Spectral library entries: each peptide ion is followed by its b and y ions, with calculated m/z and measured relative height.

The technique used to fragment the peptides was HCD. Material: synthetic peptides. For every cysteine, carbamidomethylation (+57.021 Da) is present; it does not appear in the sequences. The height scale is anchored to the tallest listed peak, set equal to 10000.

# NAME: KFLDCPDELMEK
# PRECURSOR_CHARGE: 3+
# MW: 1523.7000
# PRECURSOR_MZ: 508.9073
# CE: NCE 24
peak_mz, RelativeIntensity, assignment
147.11, 1521, y1
260.64, 129, y4++
276.16, 1066, y2
332.66, 277, b5++
389.25, 2056, b3
407.20, 3220, y3
431.20, 10000, y7++
438.70, 236, b7++
503.22, 599, b8++
504.28, 5396, b4
511.22, 632, y8++
520.28, 3777, y4
649.32, 4468, y5
664.31, 7578, b5
764.35, 3237, y6
861.40, 7676, y7
876.39, 1159, b7
1005.43, 1266, b8
1118.52, 715, b9

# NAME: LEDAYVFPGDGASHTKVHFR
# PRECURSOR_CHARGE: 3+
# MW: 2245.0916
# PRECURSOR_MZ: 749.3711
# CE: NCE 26
peak_mz, RelativeIntensity, assignment
175.12, 399, y1
243.13, 2537, b2
358.16, 2336, b3
429.20, 1677, b4
570.31, 1124, y10++
592.26, 1318, b5
691.33, 941, b6
704.86, 9263, y13++
778.39, 10000, y14++
827.93, 7661, y15++
909.46, 4343, y16++
944.98, 1194, y17++
1002.49, 4446, y18++
1067.01, 781, y19++
1139.61, 375, y10
1408.71, 265, y13

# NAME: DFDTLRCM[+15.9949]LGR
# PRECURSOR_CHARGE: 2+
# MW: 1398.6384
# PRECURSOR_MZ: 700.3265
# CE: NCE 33
peak_mz, RelativeIntensity, assignment
175.12, 6079, y1
232.14, 1206, y2
263.10, 3440, b2
345.22, 1184, y3
378.13, 2258, b3
454.70, 455, b7++
479.18, 2223, b4
511.77, 10000, y8++
642.81, 9785, y10++
652.29, 1836, y5
748.36, 1707, b6
908.39, 643, b7
1225.53, 667, b10

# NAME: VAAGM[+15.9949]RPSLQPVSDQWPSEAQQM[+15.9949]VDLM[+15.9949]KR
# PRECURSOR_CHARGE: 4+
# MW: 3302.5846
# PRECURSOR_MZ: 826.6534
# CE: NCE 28
peak_mz, RelativeIntensity, assignment
171.11, 3289, b2
175.12, 1613, y1
242.15, 817, b3
303.21, 377, y2
450.24, 622, b9++
450.25, 622, y3
514.27, 2228, b10++
522.25, 572, y13+++
562.80, 1241, b11++
563.33, 1284, y4
602.31, 425, b6
612.33, 496, b12++
626.31, 621, y10++
655.85, 265, b13++
678.36, 964, y5
690.83, 358, y11++
759.69, 1212, y19+++
782.88, 10000, y13++
786.39, 1298, b8
870.43, 651, b16++
875.92, 2418, y14++
899.48, 2098, b9
924.46, 847, y7
939.95, 835, y15++
953.47, 500, y24+++
997.46, 768, y16++
1002.48, 387, y25+++
1027.54, 5605, b10
1040.97, 2103, y17++
1045.17, 448, y27+++
1052.52, 751, y8
1139.04, 2334, y19++
1180.58, 322, y9
1223.66, 309, b12
1251.62, 353, y10
1467.69, 270, y12
1564.75, 1251, y13

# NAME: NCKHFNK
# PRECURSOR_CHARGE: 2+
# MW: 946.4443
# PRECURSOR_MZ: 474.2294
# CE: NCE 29
peak_mz, RelativeIntensity, assignment
147.11, 6108, y1
261.16, 6201, y2
273.15, 115, y4++
275.08, 6118, b2
337.19, 765, y5++
344.16, 428, b5++
401.18, 1689, b6++
403.18, 1471, b3
408.22, 6367, y3
417.21, 10000, y6++
540.23, 812, b4
545.28, 9971, y4
673.38, 7798, y5
687.30, 3865, b5
801.35, 2551, b6
833.41, 2664, y6

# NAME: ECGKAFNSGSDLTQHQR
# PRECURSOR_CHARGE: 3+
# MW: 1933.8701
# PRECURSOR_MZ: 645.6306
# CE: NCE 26
peak_mz, RelativeIntensity, assignment
175.12, 2339, y1
220.62, 775, y3++
290.08, 1582, b2
303.18, 2529, y2
335.17, 2020, y5++
391.72, 3835, y6++
440.24, 3035, y3
449.23, 659, y7++
492.75, 1235, y8++
521.26, 1241, y9++
546.23, 536, b5
564.77, 1865, y10++
568.30, 4231, y4
577.23, 2214, b11++
621.79, 1754, y11++
669.34, 7310, y5
695.33, 4546, y12++
730.85, 7783, y13++
782.43, 2773, y6
794.89, 1210, y14++
807.35, 620, b7
816.86, 1753, b15++
823.41, 10000, y15++
880.89, 864, b16++
897.45, 1862, y7
984.49, 1626, y8
1041.51, 1263, y9
1128.54, 869, y10
1153.46, 2263, b11